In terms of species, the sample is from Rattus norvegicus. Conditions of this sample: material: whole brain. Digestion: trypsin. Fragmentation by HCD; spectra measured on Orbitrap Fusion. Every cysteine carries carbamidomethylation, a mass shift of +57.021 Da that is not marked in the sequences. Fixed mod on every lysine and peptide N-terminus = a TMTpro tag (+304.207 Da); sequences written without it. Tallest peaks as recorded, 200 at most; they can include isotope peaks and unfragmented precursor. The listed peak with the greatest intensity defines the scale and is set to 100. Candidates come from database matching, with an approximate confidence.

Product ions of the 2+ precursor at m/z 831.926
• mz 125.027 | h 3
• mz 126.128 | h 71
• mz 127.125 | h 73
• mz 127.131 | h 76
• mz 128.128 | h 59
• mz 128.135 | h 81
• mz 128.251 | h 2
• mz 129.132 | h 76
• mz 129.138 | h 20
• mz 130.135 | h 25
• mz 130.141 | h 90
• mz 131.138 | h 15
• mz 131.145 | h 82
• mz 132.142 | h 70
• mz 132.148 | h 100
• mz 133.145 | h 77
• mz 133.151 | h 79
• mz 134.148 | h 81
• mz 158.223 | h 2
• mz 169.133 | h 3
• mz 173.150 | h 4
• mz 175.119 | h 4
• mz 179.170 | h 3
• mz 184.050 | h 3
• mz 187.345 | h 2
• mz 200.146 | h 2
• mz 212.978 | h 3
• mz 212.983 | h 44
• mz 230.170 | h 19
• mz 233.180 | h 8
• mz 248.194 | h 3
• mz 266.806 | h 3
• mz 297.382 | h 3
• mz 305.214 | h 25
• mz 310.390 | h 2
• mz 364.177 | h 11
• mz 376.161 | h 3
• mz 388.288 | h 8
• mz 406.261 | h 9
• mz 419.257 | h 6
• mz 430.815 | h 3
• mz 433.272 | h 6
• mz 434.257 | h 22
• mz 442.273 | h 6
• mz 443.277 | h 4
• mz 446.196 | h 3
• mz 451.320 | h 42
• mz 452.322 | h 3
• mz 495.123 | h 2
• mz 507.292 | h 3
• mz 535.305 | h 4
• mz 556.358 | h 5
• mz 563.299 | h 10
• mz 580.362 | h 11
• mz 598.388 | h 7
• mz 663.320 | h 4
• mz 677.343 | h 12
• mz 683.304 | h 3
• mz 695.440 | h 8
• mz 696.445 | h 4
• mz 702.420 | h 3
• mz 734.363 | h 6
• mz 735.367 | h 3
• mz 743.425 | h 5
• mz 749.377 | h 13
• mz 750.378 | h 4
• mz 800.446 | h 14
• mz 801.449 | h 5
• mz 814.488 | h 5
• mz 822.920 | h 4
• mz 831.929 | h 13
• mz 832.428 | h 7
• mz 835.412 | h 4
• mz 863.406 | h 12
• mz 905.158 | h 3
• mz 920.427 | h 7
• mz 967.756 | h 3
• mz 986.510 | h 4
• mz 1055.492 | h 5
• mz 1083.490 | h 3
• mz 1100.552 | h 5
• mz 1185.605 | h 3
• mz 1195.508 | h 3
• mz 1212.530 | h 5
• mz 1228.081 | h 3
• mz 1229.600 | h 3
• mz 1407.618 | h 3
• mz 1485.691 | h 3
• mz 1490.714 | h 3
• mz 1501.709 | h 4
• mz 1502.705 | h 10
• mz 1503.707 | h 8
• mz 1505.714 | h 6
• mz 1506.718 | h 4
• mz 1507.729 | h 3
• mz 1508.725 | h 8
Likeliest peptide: EENGEGYEK, probability 99%
PTMs: only the fixed ones
Elemental formula: C59[13C]14H113N13[15N]4O26
Calculated monoisotopic mass: 1661.8394 Da
Explained intensity: 82%
Bonds covered: 8 of 8
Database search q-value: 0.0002
Neutral mass: 1661.837 Da
Order not shown by the fragments: none
What each peak is: 126.128 reporter ion | 127.125 reporter ion | 127.131 reporter ion | 128.128 reporter ion | 128.135 reporter ion | 129.132 reporter ion | 129.138 reporter ion | 130.135 reporter ion | 130.141 reporter ion | 131.138 reporter ion | 131.145 reporter ion | 132.142 reporter ion | 132.148 reporter ion | 133.145 reporter ion | 133.151 reporter ion | 134.148 reporter ion | 305.214 tag ion | 406.261 a1 | 434.257 b1 | 451.320 y1 | 452.322 y1 isotope | 535.305 a2 | 563.299 b2 | 580.362 y2 | 677.343 b3 | 734.363 b4 | 735.367 b4 isotope | 743.425 y3 | 800.446 y4 | 801.449 y4 isotope | 822.920 parent-H2O++ | 831.929 parent++ | 832.428 parent++ isotope | 835.412 a5 | 863.406 b5 | 920.427 b6 | 986.510 y6 | 1055.492 a7 | 1083.490 b7 | 1100.552 y7 | 1195.508 b8-NH3 | 1212.530 b8 | 1229.600 y8